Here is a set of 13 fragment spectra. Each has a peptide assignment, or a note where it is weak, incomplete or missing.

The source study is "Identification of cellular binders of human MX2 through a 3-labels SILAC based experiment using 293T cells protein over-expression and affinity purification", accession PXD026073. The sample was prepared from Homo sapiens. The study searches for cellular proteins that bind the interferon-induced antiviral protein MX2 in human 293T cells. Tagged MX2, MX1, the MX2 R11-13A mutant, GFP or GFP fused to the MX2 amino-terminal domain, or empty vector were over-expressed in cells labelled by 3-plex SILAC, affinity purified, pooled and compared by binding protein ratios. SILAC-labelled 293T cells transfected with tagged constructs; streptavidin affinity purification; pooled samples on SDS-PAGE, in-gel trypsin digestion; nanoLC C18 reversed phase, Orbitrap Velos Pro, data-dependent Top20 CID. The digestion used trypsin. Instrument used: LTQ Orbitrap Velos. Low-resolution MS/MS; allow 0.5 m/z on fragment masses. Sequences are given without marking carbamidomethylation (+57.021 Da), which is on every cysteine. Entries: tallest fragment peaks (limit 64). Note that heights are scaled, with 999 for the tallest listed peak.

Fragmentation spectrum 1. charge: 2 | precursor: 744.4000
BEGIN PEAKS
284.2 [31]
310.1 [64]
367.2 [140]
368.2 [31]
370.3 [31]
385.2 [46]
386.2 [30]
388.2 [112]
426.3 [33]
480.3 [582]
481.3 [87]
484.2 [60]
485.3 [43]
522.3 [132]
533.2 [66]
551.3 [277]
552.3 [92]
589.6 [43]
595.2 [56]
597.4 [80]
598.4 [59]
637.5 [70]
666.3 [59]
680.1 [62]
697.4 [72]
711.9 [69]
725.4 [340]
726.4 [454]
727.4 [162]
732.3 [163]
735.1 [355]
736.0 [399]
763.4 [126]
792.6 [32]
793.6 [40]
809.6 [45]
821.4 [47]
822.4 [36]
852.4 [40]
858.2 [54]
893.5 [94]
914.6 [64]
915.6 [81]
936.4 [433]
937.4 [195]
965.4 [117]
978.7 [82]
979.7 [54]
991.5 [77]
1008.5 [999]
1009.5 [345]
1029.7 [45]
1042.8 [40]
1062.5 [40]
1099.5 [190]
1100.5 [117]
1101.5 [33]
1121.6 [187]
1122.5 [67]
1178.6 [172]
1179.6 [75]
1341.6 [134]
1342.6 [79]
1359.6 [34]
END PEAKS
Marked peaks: 367.2 [y3], 480.3 [y4], 595.2 [y5], 666.3 [y6], 763.4 [y7], 1062.5 [y10], 426.3 [b4], 597.4 [b6], 725.4 [b7], 822.4 [b8], 893.5 [b9], 1008.5 [b10], 1121.6 [b11], 1178.6 [b12], 1341.6 [b13], 991.5 [b10-NH3], 697.4 [a7], 735.1 [precursor-H2O++], 368.2 [y3 isotope], 481.3 [y4 isotope], 1009.5 [b10 isotope], 1122.5 [b11 isotope], 1179.6 [b12 isotope], 1342.6 [b13 isotope]
Assignment: RVAVGNQPADIGYK
Reliability: 0.99
PTMs: none; Chemical formula: C65H106N20O20; Mass error: -2.5 ppm

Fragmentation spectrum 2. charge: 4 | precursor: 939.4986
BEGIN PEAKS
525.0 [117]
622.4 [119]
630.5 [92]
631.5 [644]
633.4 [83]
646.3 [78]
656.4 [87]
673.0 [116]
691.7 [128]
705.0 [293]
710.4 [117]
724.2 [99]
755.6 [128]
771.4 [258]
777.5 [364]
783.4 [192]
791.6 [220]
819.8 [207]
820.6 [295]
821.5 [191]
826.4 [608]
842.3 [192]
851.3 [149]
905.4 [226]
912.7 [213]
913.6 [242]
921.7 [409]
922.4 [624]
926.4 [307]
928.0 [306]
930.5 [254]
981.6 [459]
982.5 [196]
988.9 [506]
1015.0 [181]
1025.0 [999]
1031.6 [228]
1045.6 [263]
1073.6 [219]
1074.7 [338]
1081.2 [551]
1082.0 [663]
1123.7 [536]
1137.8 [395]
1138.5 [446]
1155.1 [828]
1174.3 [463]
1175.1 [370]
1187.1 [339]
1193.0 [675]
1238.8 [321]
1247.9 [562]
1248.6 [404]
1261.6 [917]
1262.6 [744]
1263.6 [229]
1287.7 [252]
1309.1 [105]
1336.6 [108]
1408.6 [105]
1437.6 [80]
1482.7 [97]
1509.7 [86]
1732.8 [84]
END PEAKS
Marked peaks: 905.4 [y7], 1261.6 [y11], 631.5 [y11++], 1408.6 [y12], 705.0 [y12++], 1509.7 [y13], 755.6 [y13++], 710.4 [b6], 777.5 [b15++], 851.3 [b16++], 981.6 [b18++], 1045.6 [b19++], 1123.7 [b21++], 1174.3 [b22++], 783.4 [b22+++], 1247.9 [b23++], 912.7 [b26+++], 1482.7 [b28++], 988.9 [b28+++], 646.3 [y5-H2O], 691.7 [b13++ or b19-H2O+++], 1262.6 [y11 isotope]
Assignment: R(+6.02)VYATILNAGTNTDGFK(+4.03)EQGVTFPSGDIQEQLIR(+6.02)
Reliability: 0.90
PTMs: a heavy SILAC label on R1, a SILAC label on K17 and a heavy SILAC label on R34; Chemical formula: C152[13C]12H256[2H]4N46O54; Mass error: -0.4 ppm

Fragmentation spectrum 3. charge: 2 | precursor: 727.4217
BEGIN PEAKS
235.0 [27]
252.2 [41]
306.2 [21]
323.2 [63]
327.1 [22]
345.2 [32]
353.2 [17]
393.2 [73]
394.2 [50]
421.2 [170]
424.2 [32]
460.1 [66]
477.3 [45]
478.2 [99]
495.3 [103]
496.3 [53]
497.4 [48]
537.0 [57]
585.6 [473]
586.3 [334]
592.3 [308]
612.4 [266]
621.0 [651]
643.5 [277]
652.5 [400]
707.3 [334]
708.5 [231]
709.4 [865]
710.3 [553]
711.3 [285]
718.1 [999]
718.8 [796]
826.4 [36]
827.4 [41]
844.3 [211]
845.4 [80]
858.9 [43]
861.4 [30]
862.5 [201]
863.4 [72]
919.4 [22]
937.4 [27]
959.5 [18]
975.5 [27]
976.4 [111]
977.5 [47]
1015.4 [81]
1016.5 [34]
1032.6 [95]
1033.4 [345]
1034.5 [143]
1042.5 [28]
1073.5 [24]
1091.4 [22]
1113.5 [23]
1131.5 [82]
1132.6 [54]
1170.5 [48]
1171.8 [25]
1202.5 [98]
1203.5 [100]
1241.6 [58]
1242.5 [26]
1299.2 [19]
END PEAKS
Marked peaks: 252.2 [y2], 323.2 [y3], 495.3 [y5], 592.3 [y6], 844.3 [y8], 976.4 [y9], 1033.4 [y10], 1170.5 [y11], 585.6 [y11++], 1241.6 [y12], 421.2 [b4], 478.2 [b5], 862.5 [b8], 1131.5 [b11], 1202.5 [b12], 652.5 [b13++], 235.0 [y2-NH3], 306.2 [y3-NH3], 477.3 [y5-H2O], 826.4 [y8-H2O], 827.4 [y8-NH3], 1015.4 [y10-H2O], 612.4 [y12-H2O++], 460.1 [b5-H2O], 707.3 [b7-H2O], 1042.5 [b10-H2O], 1113.5 [b11-H2O], 643.5 [b13-H2O++], 393.2 [a4], 1032.6 [a10], 718.1 [precursor-H2O++], 863.4 [b8 isotope], 977.5 [y9 isotope], 1034.5 [y10 isotope], 1132.6 [b11 isotope], 1242.5 [y12 isotope]
Assignment: VIAHGK(+4.03)DHPTAATK(+4.03)
Reliability: 0.99
PTMs: a SILAC label on K6 and a SILAC label on K14; Chemical formula: C63H96[2H]8N20O19; Mass error: -0.0 ppm

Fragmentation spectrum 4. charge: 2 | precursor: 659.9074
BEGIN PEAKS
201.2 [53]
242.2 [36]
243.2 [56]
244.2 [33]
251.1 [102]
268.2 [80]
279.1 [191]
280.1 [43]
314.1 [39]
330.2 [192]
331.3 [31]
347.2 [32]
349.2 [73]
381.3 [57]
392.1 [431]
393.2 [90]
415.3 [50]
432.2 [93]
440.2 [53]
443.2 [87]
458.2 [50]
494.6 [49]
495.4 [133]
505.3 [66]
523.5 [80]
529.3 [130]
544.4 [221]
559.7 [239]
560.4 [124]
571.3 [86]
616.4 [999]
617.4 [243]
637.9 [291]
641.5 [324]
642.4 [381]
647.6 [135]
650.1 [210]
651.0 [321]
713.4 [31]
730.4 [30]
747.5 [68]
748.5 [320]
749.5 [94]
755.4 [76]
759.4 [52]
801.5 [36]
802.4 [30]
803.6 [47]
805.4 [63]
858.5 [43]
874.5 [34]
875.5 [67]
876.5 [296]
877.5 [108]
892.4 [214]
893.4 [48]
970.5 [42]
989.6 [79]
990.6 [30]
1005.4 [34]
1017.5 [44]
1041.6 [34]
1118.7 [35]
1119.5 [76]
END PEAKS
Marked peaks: 349.2 [y3], 616.4 [y6], 748.5 [y7], 876.5 [y8], 989.6 [y9], 495.4 [y9++], 1118.7 [y10], 201.2 [b2], 330.2 [b3], 443.2 [b4], 571.3 [b5], 970.5 [b9], 1041.6 [b10], 730.4 [y7-H2O], 858.5 [y8-H2O], 415.3 [a4], 651.0 [precursor-H2O++], 617.4 [y6 isotope], 749.5 [y7 isotope], 877.5 [y8 isotope], 990.6 [y9 isotope]
Assignment: SLEIQK(+4.03)PAVAPR(+6.02)
Reliability: 0.99
PTMs: a SILAC label on K6 and a heavy SILAC label on R12; Chemical formula: C52[13C]6H97[2H]4N17O17; Mass error: -0.9 ppm

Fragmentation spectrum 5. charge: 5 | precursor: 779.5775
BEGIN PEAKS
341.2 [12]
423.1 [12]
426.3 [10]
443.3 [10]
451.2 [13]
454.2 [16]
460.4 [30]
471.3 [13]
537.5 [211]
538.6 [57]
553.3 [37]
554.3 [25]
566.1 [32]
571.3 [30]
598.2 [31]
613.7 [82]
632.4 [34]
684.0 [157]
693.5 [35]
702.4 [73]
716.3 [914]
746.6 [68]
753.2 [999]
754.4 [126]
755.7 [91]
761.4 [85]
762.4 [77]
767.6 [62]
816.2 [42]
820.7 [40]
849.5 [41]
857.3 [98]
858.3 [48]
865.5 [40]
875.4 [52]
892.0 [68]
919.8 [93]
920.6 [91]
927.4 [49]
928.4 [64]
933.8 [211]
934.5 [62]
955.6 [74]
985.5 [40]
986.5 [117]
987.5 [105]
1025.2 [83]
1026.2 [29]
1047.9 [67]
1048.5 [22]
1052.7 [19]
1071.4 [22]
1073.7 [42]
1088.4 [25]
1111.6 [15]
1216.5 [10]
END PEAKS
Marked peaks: 460.4 [y9++], 613.7 [y17+++], 1025.2 [y19++], 684.0 [y19+++], 1073.7 [y20++], 716.3 [y20+++], 451.2 [b4], 598.2 [b5], 875.4 [b7], 1088.4 [b9], 1216.5 [b10], 857.3 [b7-H2O], 1071.4 [b9-NH3], 919.8 [y17++ or y9]
Assignment: GDDYFNYNVQQTSTNPPLPEPGYFTKPPIAAHASR with an M+1 precursor
Reliability: 0.90
PTMs: none; Chemical formula: C176H254N46O55

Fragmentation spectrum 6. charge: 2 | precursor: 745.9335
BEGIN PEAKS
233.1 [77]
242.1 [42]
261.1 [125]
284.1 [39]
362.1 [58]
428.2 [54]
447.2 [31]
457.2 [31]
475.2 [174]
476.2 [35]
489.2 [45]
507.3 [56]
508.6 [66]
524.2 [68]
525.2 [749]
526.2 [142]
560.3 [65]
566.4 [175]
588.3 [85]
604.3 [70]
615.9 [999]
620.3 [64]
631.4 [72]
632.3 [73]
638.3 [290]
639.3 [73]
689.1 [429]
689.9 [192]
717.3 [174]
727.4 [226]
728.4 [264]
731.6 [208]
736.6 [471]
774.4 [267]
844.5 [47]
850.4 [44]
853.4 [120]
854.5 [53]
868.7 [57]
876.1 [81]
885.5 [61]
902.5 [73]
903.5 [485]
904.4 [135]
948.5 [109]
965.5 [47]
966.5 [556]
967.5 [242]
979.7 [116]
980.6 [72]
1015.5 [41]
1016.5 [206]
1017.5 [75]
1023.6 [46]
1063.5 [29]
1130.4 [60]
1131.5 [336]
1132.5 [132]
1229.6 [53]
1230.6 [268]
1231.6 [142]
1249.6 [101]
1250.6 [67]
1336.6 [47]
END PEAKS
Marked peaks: 242.1 [y2], 428.2 [y3], 525.2 [y4], 638.3 [y5], 774.4 [y6], 903.5 [y7], 1016.5 [y8], 1131.5 [y9], 566.4 [y9++], 1230.6 [y10], 615.9 [y10++], 689.1 [y11++], 261.1 [b2], 475.2 [b4], 588.3 [b5], 717.3 [b6], 853.4 [b7], 966.5 [b8], 1063.5 [b9], 1249.6 [b10], 1336.6 [b11], 507.3 [y4-H2O], 620.3 [y5-H2O], 885.5 [y7-H2O], 457.2 [b4-H2O], 948.5 [b8-H2O], 233.1 [a2], 447.2 [a4], 560.3 [a5], 736.6 [precursor-H2O++], 476.2 [b4 isotope], 526.2 [y4 isotope], 639.3 [y5 isotope], 854.5 [b7 isotope], 904.4 [y7 isotope], 967.5 [b8 isotope], 1017.5 [y8 isotope], 1132.5 [y9 isotope], 1231.6 [y10 isotope], 1250.6 [b10 isotope]
Assignment: IFVDIEK(+8.01)LPWSK(+8.01)
Reliability: 0.99
PTMs: a heavy SILAC label on K7 and a heavy SILAC label on K12; Chemical formula: C60[13C]12H111N11[15N]4O18; Mass error: +0.6 ppm

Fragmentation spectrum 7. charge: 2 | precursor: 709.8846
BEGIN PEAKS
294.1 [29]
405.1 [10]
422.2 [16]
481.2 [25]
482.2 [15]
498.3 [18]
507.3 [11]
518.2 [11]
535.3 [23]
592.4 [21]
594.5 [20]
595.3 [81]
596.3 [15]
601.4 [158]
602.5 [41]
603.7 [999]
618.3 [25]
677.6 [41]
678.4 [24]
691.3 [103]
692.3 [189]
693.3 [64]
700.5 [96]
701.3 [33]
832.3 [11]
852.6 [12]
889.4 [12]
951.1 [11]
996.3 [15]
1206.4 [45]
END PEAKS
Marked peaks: no assignments
Assignment: unknown

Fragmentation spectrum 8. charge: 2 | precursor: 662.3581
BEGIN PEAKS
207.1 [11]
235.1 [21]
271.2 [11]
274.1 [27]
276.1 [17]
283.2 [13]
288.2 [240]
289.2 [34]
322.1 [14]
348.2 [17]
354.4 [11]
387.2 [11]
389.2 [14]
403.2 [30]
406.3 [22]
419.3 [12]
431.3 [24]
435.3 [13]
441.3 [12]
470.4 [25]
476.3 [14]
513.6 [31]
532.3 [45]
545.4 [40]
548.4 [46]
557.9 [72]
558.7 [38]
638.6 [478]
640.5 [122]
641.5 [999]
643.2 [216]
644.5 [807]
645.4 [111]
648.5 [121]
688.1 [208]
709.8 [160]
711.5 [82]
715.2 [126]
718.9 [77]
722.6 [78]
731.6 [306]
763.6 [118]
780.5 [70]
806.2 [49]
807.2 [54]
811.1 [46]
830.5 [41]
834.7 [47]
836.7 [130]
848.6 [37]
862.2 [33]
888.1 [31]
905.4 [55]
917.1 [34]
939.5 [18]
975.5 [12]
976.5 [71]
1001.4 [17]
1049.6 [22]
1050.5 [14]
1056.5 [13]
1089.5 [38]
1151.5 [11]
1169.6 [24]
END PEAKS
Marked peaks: 431.3 [y3], 905.4 [y7], 976.5 [y8], 1089.5 [y9], 545.4 [y9++], 235.1 [b2], 548.4 [b5], 780.5 [b7], 1056.5 [b9], 1169.6 [b10]
Assignment: SFIAEMTIYIK(+8.01)
Reliability: 0.90
PTMs: a heavy SILAC label on K11; Chemical formula: C56[13C]6H98N10[15N]2O17S; Mass error: -1.4 ppm

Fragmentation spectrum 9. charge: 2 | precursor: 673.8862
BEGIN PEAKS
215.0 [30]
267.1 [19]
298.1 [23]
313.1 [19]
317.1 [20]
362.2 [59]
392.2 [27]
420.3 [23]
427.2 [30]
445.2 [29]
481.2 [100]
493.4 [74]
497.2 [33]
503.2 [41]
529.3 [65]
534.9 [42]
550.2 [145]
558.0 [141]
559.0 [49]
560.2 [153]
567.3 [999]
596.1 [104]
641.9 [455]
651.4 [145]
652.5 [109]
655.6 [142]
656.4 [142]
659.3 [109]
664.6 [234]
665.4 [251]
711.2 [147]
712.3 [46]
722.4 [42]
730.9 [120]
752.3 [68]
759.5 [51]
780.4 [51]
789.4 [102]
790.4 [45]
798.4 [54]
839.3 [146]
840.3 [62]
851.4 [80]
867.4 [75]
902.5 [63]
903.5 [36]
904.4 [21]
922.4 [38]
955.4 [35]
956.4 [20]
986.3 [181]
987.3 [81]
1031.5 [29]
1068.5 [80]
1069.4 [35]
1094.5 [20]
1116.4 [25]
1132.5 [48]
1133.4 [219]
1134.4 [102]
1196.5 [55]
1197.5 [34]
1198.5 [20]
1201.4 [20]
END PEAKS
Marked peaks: 392.2 [y3], 529.3 [y4], 789.4 [y6], 902.5 [y7], 1031.5 [y8], 1132.5 [y9], 567.3 [y9++], 215.0 [b2], 445.2 [b4], 955.4 [b8], 1068.5 [b9], 1196.5 [b10], 659.3 [y5-NH3], 298.1 [b3-H2O], 427.2 [b4-H2O], 558.0 [b5 or y9-H2O++], 664.6 [precursor-H2O++], 903.5 [y7 isotope], 956.4 [b8 isotope], 1069.4 [b9 isotope], 1197.5 [b10 isotope]
Assignment: LTTELIM(+15.99)HIQK(+4.03)
Reliability: 0.99
PTMs: oxidation on M7 and a SILAC label on K11; Chemical formula: C59H99[2H]4N15O18S; Mass error: +0.1 ppm

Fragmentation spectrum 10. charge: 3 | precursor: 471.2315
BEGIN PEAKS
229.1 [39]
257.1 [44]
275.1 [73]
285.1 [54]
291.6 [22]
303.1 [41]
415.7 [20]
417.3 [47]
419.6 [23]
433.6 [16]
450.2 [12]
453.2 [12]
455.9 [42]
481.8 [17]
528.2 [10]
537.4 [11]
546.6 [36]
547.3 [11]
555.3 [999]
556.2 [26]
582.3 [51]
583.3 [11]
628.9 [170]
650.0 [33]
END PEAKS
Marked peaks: no assignments
Assignment: unknown

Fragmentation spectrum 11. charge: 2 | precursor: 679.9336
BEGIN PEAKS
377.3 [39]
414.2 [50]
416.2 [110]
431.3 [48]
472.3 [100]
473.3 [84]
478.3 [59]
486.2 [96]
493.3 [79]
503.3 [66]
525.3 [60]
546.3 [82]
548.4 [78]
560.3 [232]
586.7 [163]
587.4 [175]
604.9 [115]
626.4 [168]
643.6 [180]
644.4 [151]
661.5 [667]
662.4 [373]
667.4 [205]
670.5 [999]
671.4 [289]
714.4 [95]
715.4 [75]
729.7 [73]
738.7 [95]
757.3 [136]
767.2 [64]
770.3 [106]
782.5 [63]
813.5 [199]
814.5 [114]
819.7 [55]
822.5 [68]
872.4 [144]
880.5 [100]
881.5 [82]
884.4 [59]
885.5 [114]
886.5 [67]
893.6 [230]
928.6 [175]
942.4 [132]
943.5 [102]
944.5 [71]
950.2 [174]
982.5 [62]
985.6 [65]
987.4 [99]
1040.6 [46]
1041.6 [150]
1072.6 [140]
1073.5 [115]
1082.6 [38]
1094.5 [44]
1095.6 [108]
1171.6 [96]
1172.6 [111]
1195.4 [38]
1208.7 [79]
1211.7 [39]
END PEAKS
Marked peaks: 377.3 [y3], 478.3 [y4], 813.5 [y7], 928.6 [y8], 1041.6 [y9], 587.4 [y10++], 431.3 [b4], 546.3 [b5], 782.5 [b7], 982.5 [b9], 1095.6 [b10], 1208.7 [b11], 414.2 [b4-NH3], 670.5 [precursor-H2O++], 814.5 [y7 isotope]
Assignment: ANK(+4.03)LDHVVTIIK(+4.03)
Reliability: 0.99
PTMs: a SILAC label on K3 and a SILAC label on K12; Chemical formula: C61H99[2H]8N17O17; Mass error: -0.5 ppm

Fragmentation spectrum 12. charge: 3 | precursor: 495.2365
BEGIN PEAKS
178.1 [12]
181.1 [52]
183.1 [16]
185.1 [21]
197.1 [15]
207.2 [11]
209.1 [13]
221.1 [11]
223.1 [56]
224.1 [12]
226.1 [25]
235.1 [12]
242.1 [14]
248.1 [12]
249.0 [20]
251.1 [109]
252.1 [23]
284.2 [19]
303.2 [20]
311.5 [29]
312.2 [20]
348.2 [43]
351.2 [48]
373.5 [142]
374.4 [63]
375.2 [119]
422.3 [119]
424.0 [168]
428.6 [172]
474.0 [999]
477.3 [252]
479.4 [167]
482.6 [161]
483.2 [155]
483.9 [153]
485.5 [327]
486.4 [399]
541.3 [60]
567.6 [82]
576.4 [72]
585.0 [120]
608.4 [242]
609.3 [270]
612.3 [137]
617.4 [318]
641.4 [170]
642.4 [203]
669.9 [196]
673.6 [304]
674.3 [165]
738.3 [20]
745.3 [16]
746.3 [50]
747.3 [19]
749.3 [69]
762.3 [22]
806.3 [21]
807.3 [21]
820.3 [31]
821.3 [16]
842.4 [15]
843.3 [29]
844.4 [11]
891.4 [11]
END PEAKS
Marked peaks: 181.1 [y1], 609.3 [y5], 746.3 [y6], 373.5 [y6++], 843.3 [y7], 422.3 [y7++], 479.4 [y8++], 617.4 [y10++], 673.6 [y11++], 251.1 [b2], 641.4 [b5], 738.3 [b6], 608.4 [y10-H2O++], 223.1 [a2], 747.3 [y6 isotope], 844.4 [y7 isotope]
Assignment: HLEM(+15.99)NPHFGSHR(+6.02)
Reliability: 0.99
PTMs: oxidation on M4 and a heavy SILAC label on R12; Chemical formula: C57[13C]6H92N22O18S; Mass error: -0.4 ppm

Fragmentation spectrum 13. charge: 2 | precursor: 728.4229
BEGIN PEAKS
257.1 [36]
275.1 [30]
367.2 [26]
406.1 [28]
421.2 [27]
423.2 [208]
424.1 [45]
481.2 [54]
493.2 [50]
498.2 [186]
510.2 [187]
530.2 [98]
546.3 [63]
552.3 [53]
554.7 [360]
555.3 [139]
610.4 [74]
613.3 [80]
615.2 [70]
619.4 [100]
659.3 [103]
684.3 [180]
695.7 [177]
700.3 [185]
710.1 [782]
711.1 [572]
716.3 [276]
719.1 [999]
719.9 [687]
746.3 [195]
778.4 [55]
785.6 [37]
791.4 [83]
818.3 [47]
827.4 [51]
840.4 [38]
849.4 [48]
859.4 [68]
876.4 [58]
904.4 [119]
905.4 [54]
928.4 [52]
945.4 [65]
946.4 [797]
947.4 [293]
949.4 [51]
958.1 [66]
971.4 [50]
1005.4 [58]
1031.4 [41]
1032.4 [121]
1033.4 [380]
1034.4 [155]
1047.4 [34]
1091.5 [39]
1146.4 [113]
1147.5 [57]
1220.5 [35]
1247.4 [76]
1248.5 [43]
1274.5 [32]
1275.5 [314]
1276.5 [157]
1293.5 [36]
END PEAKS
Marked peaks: 423.2 [y3], 552.3 [y4], 778.4 [y6], 849.4 [y7], 946.4 [y8], 554.7 [y9++], 619.4 [y10++], 510.2 [b4], 791.4 [b7], 904.4 [b8], 1033.4 [b9], 1146.4 [b10], 1275.5 [b11], 406.1 [y3-NH3], 928.4 [y8-H2O], 1091.5 [y9-NH3], 1220.5 [y10-NH3], 493.2 [b4-NH3], 719.1 [precursor-H2O++], 424.1 [y3 isotope], 905.4 [b8 isotope], 947.4 [y8 isotope], 1034.4 [b9 isotope], 1147.5 [b10 isotope], 1276.5 [b11 isotope]
Assignment: FAER(+6.02)PALLELER(+6.02)
Reliability: 0.99
PTMs: a heavy SILAC label on R4 and a heavy SILAC label on R12; Chemical formula: C53[13C]12H106N18O19; Mass error: +1.9 ppm